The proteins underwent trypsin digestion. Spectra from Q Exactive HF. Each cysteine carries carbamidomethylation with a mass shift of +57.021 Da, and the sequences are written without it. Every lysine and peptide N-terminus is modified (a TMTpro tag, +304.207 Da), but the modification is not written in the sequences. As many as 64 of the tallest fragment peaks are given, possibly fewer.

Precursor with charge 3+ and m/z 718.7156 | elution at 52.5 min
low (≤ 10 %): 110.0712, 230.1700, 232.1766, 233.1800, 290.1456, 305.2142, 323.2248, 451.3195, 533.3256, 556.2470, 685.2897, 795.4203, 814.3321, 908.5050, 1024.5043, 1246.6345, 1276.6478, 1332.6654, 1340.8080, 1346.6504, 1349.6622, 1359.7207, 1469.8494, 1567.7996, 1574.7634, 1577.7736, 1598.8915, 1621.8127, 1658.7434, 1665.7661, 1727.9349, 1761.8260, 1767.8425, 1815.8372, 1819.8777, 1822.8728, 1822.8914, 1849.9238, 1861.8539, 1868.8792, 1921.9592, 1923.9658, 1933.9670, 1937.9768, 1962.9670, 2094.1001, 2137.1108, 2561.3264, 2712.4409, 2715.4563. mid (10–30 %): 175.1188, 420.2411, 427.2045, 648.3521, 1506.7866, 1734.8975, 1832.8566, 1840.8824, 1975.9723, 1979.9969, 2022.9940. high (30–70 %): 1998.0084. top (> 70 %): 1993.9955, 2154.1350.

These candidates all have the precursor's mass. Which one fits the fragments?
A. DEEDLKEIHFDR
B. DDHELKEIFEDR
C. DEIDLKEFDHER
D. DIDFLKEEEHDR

Answer: D
Matched fragment ions of the b and y series: 5 for A, 5 for B, 6 for C and 20 for D.

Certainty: very high
Fragment ions:
y1: 175.12
y2: 290.15
y3: 427.20
y4: 556.25
y5: 685.29
y6: 814.33
y7: 1246.63
y8: 1359.72
y9: 1506.79
y10: 1621.81
y11: 1734.90
b1: 420.24
b2: 533.33
b3: 648.35
b4: 795.42
b5: 908.51
b6: 1340.81
b7: 1469.85
b8: 1598.89
b9: 1727.93
parent: 2154.14
Imm-H: 110.07
tag ion: 305.21